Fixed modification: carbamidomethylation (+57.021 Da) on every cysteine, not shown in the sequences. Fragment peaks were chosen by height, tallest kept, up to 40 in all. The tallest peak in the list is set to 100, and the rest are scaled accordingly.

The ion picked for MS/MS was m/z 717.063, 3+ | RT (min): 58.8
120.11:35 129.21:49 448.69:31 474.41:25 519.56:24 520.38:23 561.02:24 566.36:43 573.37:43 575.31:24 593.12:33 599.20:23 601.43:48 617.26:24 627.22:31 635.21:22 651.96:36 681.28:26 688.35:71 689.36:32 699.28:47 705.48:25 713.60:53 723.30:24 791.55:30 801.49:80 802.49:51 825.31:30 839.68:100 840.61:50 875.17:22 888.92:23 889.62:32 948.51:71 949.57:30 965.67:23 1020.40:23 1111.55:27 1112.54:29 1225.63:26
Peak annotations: 474.41 y4; 573.37 y5 +V; 688.35 y6 +D; 801.49 y7 +L; 948.51 y8 +F; 1111.55 y9 +Y; 1225.63 y10 +N; 519.56 b10²⁺; 601.43 b11²⁺ +Y; 888.92 y16-NH3²⁺ or y16-H2O²⁺; 120.11 imm F; 689.36 y6 M+1; 802.49 y7 M+1; 949.57 y8 M+1
Interpretation: ARKQ[+0.9840]IVAGVNYFLDVELGR
Confidence: low
Lower-ranked matches: AR[+0.9840]KQIVAGVNYFLDVELGR [very low]
The peaks do not settle the modification site.
Precursor neutral mass: 2148.167 Da

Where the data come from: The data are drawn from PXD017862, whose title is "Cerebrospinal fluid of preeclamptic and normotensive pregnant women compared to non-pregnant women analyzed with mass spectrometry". The material is from Homo sapiens. Recorded for this sample: material: cerebrospinal fluid. Digestion protease: trypsin. MS instrument: Orbitrap Fusion Lumos | fragmentation: HCD. Fragment m/z values are accurate only to about 0.5.